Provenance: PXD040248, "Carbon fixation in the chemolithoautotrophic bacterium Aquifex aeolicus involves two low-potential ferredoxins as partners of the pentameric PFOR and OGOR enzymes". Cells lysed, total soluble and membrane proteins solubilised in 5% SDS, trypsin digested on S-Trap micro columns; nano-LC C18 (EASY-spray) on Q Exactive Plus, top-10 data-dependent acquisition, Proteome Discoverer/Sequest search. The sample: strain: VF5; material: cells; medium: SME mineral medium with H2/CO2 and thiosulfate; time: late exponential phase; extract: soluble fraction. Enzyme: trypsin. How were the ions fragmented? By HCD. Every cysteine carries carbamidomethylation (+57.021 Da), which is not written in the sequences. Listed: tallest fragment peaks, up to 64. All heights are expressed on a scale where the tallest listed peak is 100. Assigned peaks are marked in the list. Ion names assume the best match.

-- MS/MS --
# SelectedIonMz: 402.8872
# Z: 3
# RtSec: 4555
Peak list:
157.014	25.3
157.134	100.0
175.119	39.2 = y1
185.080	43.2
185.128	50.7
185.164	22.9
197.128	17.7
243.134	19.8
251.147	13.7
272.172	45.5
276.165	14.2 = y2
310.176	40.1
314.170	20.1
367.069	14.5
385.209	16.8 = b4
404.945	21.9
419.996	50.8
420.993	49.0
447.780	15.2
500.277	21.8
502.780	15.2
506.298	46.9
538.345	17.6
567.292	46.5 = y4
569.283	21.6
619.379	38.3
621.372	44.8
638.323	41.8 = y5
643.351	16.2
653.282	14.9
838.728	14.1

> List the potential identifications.
AALEAIAYQTR (99%)

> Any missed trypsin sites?
None present.